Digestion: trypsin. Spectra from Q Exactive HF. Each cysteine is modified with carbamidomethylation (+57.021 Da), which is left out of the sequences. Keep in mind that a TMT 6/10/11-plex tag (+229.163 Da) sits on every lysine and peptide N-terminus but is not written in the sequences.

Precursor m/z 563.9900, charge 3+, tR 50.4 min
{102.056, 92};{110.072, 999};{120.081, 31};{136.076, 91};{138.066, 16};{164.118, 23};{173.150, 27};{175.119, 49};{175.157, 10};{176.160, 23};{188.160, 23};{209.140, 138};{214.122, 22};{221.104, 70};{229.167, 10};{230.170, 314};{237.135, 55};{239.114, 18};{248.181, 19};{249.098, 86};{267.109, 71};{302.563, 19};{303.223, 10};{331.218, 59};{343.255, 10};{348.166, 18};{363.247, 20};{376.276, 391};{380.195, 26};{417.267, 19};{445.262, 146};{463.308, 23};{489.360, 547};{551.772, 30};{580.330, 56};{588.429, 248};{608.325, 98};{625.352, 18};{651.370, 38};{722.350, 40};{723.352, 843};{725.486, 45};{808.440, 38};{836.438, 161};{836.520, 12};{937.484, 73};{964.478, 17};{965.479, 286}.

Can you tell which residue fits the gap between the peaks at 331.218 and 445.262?
The spacing comes out at 114.044. That corresponds to asparagine (N), residue mass 114.043.

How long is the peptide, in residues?
Peptide length = 10 residues.

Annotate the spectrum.
376.276: y1 +K
489.360: y2 +I
588.429: y3 +V
725.486: y4 +H
363.247: y4 2+
331.218: b1 +T
445.262: b2 +N
608.325: b3 +Y
723.352: b4 +D
836.438: b5 +I
965.479: b6 +E
551.772: b7 2+ +H
836.520: y5-H2O
303.223: a1
417.267: a2
580.330: a3
808.440: a5
937.484: a6
209.140: internal HV-CO
237.135: internal HV
239.114: internal EH-CO
249.098: internal EH-H2O
267.109: internal EH
380.195: internal IEH
102.056: immonium E
110.072: immonium H
136.076: immonium Y
230.170: intact tag

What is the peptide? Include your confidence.
TNYDIEHVIK, probability 90%

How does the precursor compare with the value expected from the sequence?
Since the calculated m/z is 563.9907, the error works out to -1.3 ppm.